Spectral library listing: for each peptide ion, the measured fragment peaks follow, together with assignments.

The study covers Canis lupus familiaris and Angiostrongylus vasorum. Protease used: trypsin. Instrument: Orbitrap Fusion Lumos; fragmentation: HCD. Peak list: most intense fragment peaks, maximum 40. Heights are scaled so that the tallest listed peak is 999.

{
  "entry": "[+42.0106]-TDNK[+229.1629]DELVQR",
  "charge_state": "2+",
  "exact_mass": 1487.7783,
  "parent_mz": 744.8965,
  "MZ": [175.12, 178.28, 228.13, 230.17, 241.08, 268.14, 269.12, 286.15, 303.18, 402.25, 515.33, 587.33, 607.34, 615.85, 626.36, 644.37, 673.37, 716.38, 722.88, 730.39, 735.89, 736.38, 759.40, 829.46, 845.42, 946.47, 974.46, 1059.55, 1072.57, 1074.57, 1076.58, 1087.54, 1158.62, 1186.61, 1259.62, 1313.63, 1316.64, 1330.66, 1332.66, 1334.66],
  "I": [582, 120, 76, 410, 87, 124, 108, 268, 155, 104, 377, 115, 88, 951, 88, 999, 149, 93, 96, 163, 161, 139, 176, 76, 711, 240, 852, 280, 138, 175, 141, 655, 85, 272, 270, 297, 278, 798, 784, 753],
  "annotation": ["y1", "", "internal VQ", "intact tag", "b2-H2O", "", "", "y2-NH3", "y2", "y3", "y4", "internal DNK[+229.1629]", "y8-NH3++", "y8++", "y5-H2O", "y5", "y9++", "internal NK[+229.1629]DE", "", "b4", "parent-H2O++", "parent-NH3++", "y6", "", "b5", "a6", "b6", "a7", "", "", "", "b7", "a8", "b8", "", "", "", "", "", ""]
}
Est. probability: 0.99

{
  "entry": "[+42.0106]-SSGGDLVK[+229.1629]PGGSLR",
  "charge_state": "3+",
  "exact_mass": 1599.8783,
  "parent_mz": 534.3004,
  "MZ": [102.05, 158.09, 171.08, 175.12, 178.28, 181.06, 189.09, 199.07, 210.09, 230.08, 230.17, 248.18, 256.09, 257.16, 261.16, 293.67, 313.11, 317.11, 330.27, 382.14, 386.26, 410.13, 428.14, 457.33, 472.30, 485.33, 489.28, 517.31, 521.83, 569.30, 570.42, 578.37, 586.33, 635.89, 664.40, 692.91, 736.42, 786.46, 1227.69, 1228.68],
  "I": [46, 47, 74, 266, 329, 93, 86, 102, 44, 154, 611, 58, 59, 58, 67, 88, 103, 50, 47, 98, 310, 89, 398, 133, 405, 132, 144, 48, 315, 122, 64, 179, 999, 84, 59, 212, 111, 47, 47, 56],
  "annotation": ["a1", "y1-NH3", "", "y1", "", "", "a2", "b2-H2O", "", "internal GGD", "intact tag", "", "b3-H2O", "", "", "y6++", "b4-H2O", "internal SGGD", "", "", "", "", "b5-H2O", "internal VK[+229.1629]", "y7++", "", "y5", "", "y8++", "y6-NH3", "internal LVK[+229.1629]", "y9++", "y6", "y10++", "y11++", "y12++", "y13++", "", "", ""]
}
Est. probability: 0.99

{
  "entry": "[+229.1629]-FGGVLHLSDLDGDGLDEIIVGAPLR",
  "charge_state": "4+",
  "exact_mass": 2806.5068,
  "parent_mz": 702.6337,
  "MZ": [120.08, 175.12, 178.28, 178.28, 183.15, 205.10, 211.14, 230.17, 248.18, 280.16, 333.19, 368.23, 385.26, 456.29, 513.31, 529.32, 571.36, 578.32, 611.33, 612.38, 725.47, 745.38, 778.40, 806.91, 823.10, 830.47, 847.43, 849.46, 858.47, 863.45, 911.96, 920.97, 971.49, 985.49, 992.52, 1151.11, 1241.55, 1367.66, 1383.74, 1722.79],
  "I": [104, 155, 247, 563, 94, 132, 123, 187, 484, 101, 154, 260, 97, 107, 999, 85, 78, 91, 110, 722, 350, 195, 169, 410, 82, 97, 155, 90, 206, 183, 174, 713, 161, 537, 114, 81, 83, 85, 84, 81],
  "annotation": ["immonium F", "y1", "", "", "internal PL-CO", "", "internal PL", "intact tag", "", "", "", "y3-NH3", "y3", "y4", "y5", "", "", "b9++", "", "y6", "y7", "", "b13++", "b14++", "", "", "", "", "", "b15++", "b16-H2O++", "b16++", "", "b17++", "", "", "", "", "b11", ""]
}
Est. probability: 0.99

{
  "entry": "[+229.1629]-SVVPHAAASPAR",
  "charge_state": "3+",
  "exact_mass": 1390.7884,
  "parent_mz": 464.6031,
  "MZ": [110.07, 148.10, 169.10, 175.12, 178.28, 207.12, 230.17, 235.12, 258.14, 273.79, 274.19, 317.20, 326.18, 343.21, 361.02, 361.23, 375.23, 388.27, 410.75, 413.21, 416.27, 430.24, 446.26, 487.34, 501.28, 515.34, 515.37, 522.03, 533.61, 572.31, 612.39, 643.35, 655.36, 675.32, 760.32, 780.41, 821.56, 877.47, 1245.69, 1351.61],
  "I": [85, 39, 52, 150, 523, 79, 76, 88, 35, 36, 52, 76, 121, 52, 38, 90, 133, 45, 78, 36, 442, 50, 40, 105, 125, 999, 39, 35, 38, 214, 56, 316, 46, 39, 35, 80, 35, 48, 38, 35],
  "annotation": ["immonium H", "", "internal PA", "y1", "", "internal PH-CO", "intact tag", "internal PH", "", "", "", "b1", "y3-NH3", "y3", "", "", "b5++", "a2", "b6++", "y4-NH3", "b2", "y4", "b7++", "a3", "y5", "b3", "", "", "", "y6", "b4", "y7", "", "", "", "y8", "", "y9", "", ""]
}
Est. probability: 0.99